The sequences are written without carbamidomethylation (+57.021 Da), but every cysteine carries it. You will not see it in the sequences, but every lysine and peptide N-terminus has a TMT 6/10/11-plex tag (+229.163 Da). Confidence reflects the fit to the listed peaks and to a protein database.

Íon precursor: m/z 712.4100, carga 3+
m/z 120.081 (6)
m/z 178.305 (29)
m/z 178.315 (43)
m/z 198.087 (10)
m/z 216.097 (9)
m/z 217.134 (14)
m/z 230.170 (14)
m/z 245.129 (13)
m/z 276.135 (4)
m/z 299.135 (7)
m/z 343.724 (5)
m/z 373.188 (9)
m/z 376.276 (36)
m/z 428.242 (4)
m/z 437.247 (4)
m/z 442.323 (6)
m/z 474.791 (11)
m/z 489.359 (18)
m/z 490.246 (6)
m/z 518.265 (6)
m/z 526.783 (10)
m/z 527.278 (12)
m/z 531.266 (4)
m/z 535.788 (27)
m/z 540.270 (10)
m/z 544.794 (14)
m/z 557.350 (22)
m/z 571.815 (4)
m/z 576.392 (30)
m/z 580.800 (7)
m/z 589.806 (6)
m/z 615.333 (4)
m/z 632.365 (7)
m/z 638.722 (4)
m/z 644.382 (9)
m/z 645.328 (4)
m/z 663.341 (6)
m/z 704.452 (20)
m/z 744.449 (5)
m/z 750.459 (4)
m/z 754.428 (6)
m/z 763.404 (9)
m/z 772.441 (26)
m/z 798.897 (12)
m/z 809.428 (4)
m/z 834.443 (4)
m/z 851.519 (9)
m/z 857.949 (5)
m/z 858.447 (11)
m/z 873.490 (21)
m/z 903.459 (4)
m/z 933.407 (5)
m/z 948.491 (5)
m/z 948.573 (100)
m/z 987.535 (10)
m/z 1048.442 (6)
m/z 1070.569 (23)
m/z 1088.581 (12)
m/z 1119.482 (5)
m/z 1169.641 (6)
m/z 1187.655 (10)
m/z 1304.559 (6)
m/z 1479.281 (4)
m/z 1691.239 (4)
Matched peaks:
120.081 → imm F
198.087 → internal-SQ-H2O
216.097 → internal-SQ
217.134 → internal-PF-CO
230.170 → tag ion
245.129 → internal-PF
276.135 → internal-FQ
343.724 → y4-H2O^2
373.188 → internal-PFQ
376.276 → y1
442.323 → b2
474.791 → y6^2
489.359 → y2
557.350 → b3
576.392 → y3
644.382 → b4
704.452 → y4
744.449 → a5
754.428 → b5-H2O
772.441 → b5
851.519 → y5
873.490 → b6
948.573 → y6
987.535 → b7
1070.569 → b8-H2O
1088.581 → b8
1169.641 → b9-H2O
1187.655 → b9
Interpretation: LVDSQTNTVPFQSLK, probability 99%
Calculated mass: 2134.2040 Da
Precursor error: +2.0 ppm
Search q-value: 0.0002
Precursor neutral mass: 2134.208 Da
Order not shown by the fragments: L1-V2

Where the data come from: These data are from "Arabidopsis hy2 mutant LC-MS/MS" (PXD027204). The sample originates from Arabidopsis thaliana. Conditions of this sample: strain: Col-4; material: seedlings; genotype: wild type; medium: half-strength Murashige and Skoog, 1% sucrose, agar; fraction: 5. Digestion: trypsin. Measured on Orbitrap Fusion Lumos (HCD).